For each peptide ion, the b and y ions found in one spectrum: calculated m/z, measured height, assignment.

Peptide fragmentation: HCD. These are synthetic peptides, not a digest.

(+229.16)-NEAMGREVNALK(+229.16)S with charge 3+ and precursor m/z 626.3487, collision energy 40
463.308	100 (y2)
544.293	87 (b3)
473.256	76 (b2)
675.333	59 (b4)
576.392	57 (y3)
647.429	47 (y4)
761.472	47 (y5)
344.213	46 (b1)
444.732	38 (b6(2+))
651.327	35 (b10(2+))
702.895	33 (y11(2+))
615.809	30 (b9(2+))
707.869	24 (b11(2+))
732.355	23 (b5)
509.253	21 (b7(2+))
767.416	15 (y12(2+))
989.583	12 (y7)
558.787	8 (b8(2+))
667.377	7 (y10(2+))
1230.610	5 (b9)
106.050	4 (y1)
888.456	4 (b6)
1116.567	4 (b8)
1301.647	4 (b10)
1414.731	4 (b11)
573.346	3 (y8(2+))
1017.498	3 (b7)

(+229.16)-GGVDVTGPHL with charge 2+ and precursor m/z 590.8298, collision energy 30
525.282	100 (b9(2+))
558.308	74 (b4)
815.446	61 (b7)
366.214	29 (y3)
758.425	26 (b6)
423.235	25 (y4)
269.161	22 (y2)
623.351	22 (y6)
657.377	21 (b5)
524.283	14 (y5)
443.282	5 (b3)
912.499	4 (b8)
287.192	2 (b1)
344.213	2 (b2)
738.378	1 (y7)
894.468	1 (y9)

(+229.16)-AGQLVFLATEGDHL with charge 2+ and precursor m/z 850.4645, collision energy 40
599.371	100 (b4)
698.440	99 (b5)
486.287	86 (b3)
845.508	67 (b6)
269.161	59 (y2)
958.592	22 (b7)
301.207	18 (b1)
358.229	16 (b2)
1029.629	12 (b8)
441.209	11 (y4)
384.188	6 (y3)
570.252	5 (y5)
671.299	4 (y6)
742.337	4 (y7)
1130.677	3 (b9)
1431.768	3 (b12)
784.917	1 (b13(2+))
1002.489	1 (y9)

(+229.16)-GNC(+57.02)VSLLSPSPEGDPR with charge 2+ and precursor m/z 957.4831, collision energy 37
272.172	100 (y2)
175.119	20 (y1)
860.450	16 (b6)
747.366	15 (b5)
973.534	14 (b7)
1060.566	11 (b8)
561.265	9 (b3)
660.334	8 (b4)
1642.794	5 (b14)
854.400	4 (y8)
287.192	3 (b1)
401.235	3 (b2)
941.432	3 (y9)
1254.632	3 (y12)
444.220	2 (y4)
670.315	2 (y6)
1054.516	2 (y10)
1244.651	2 (b10)
1167.600	1 (y11)
1470.746	1 (b12)

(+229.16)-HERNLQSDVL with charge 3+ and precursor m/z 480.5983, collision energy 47
132.102	100 (y1)
383.712	75 (b4(2+))
605.312	48 (b8(2+))
367.229	32 (b1)
326.690	28 (b3(2+))
504.283	28 (b6(2+))
440.254	23 (b5(2+))
496.272	23 (b2)
547.799	14 (b7(2+))
231.170	9 (y2)
652.373	5 (b3)
766.416	4 (b4)
1209.617	4 (b8)

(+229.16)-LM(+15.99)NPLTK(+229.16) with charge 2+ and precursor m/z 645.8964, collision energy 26
687.460	100 (y4)
604.333	64 (b3)
343.254	63 (b1)
376.276	44 (y1)
801.503	41 (y5)
948.539	33 (y6)
490.290	30 (b2)
477.323	23 (y2)
915.517	16 (b6)
814.469	9 (b5)
590.407	8 (y3)
474.773	4 (y6(2+))

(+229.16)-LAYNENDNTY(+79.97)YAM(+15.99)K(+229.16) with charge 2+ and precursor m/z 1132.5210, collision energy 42
343.254	100 (b1)
414.291	96 (b2)
376.276	53 (y1)
577.355	36 (b3)
691.398	30 (b4)
1049.510	21 (b7)
820.440	19 (b5)
934.483	9 (b6)
1163.553	9 (b8)
1264.601	5 (b9)
523.311	3 (y2)
757.412	1 (y4)

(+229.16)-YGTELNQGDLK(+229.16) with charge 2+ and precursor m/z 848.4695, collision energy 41
489.360	100 (y2)
680.345	85 (b4)
376.276	84 (y1)
652.356	49 (y10(2+))
393.234	46 (b1)
450.255	36 (b2)
551.303	34 (b3)
661.408	29 (y4)
907.472	28 (b6)
793.429	24 (b5)
1207.579	24 (b9)
903.510	16 (y6)
789.467	14 (y5)
604.387	10 (y3)
1016.594	6 (y7)
1035.531	6 (b7)

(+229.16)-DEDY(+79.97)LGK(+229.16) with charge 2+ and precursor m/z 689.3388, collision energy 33
589.267	100 (b3)
345.197	82 (b1)
789.411	67 (y4)
376.276	44 (y1)
433.297	36 (y2)
474.240	36 (b2)
904.438	23 (y5)
945.380	19 (b5)
546.381	18 (y3)
832.296	15 (b4)
1002.402	14 (b6)
1033.480	13 (y6)

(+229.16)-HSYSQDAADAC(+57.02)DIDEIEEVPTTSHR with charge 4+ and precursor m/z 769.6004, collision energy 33
698.358	100 (y6)
474.225	78 (b6(2+))
775.823	30 (b12(2+))
602.775	27 (b9(2+))
509.743	26 (b7(2+))
1055.512	20 (y9)
349.683	18 (y6(2+))
926.469	15 (y8)
617.324	14 (b3)
797.426	14 (y7)
638.294	12 (b10(2+))
954.399	12 (b15(2+))
704.357	10 (b4)
889.878	10 (b14(2+))
545.262	9 (b8(2+))
399.210	8 (y3)
454.261	8 (b2)
947.442	8 (b6)
175.119	6 (y1)
416.711	6 (b5(2+))
1018.479	6 (b7)
1089.516	6 (b8)
352.682	5 (b4(2+))
367.229	5 (b1)
500.258	5 (y4)
601.305	5 (y5)
993.939	5 (y17(2+))
1075.463	5 (b17(2+))
1168.596	4 (y10)
1204.543	4 (b9)
309.166	3 (b3(2+))
312.178	3 (y2)
718.309	3 (b11(2+))
936.426	3 (y16(2+))
1029.458	3 (y18(2+))
1412.665	3 (y12)
528.259	2 (y9(2+))
649.323	2 (y11(2+))
1010.941	2 (b16(2+))
1139.984	2 (b18(2+))
1297.638	2 (y11)

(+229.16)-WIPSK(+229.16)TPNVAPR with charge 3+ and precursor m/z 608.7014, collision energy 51
416.250	100 (b1)
529.334	42 (b2)
272.172	26 (y2)
175.119	24 (y1)
653.373	23 (y6)
343.209	12 (y3)
535.842	11 (b5(2+))
442.277	8 (y4)
586.366	6 (b6(2+))
556.320	5 (y5)
713.418	4 (b4)
754.421	4 (y7)
1295.763	4 (y10)
626.386	3 (b3)
648.385	3 (y10(2+))
691.913	3 (b8(2+))
327.190	2 (y6(2+))
1198.711	1 (y9)

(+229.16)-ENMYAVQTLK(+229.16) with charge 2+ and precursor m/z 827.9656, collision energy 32
376.276	100 (y1)
838.397	97 (b5)
767.360	73 (b4)
489.360	68 (y2)
937.465	66 (b6)
718.466	57 (y4)
604.296	55 (b3)
590.407	47 (y3)
473.256	46 (b2)
888.572	44 (y6)
359.213	43 (b1)
1166.571	43 (b8)
817.534	41 (y5)
1065.524	40 (b7)
1051.635	30 (y7)
1296.718	21 (y9)
1279.655	19 (b9)
1182.675	10 (y8)

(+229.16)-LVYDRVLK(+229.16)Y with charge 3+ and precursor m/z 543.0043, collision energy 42
720.413	100 (b4)
442.323	88 (b2)
539.339	88 (y2)
652.423	78 (y3)
343.254	74 (b1)
454.300	64 (y5(2+))
751.492	57 (y4)
605.386	41 (b3)
438.761	29 (b5(2+))
642.879	23 (y8(2+))
593.345	12 (y7(2+))
544.837	9 (b7(2+))
1088.667	8 (b7)
182.081	7 (y1)
511.813	6 (y6(2+))
876.514	5 (b5)
1185.683	5 (y7)
1284.751	5 (y8)
1022.620	4 (y6)

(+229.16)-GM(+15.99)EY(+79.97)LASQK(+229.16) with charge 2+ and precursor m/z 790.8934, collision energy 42
376.276	100 (y1)
287.192	75 (b1)
591.366	54 (y3)
504.334	39 (y2)
775.488	12 (y5)
434.227	9 (b2)
563.270	7 (b3)
1018.517	4 (y6)
806.299	3 (b4)
919.383	2 (b5)
1147.560	2 (y7)
388.247	1 (y5(2+))
990.421	1 (b6)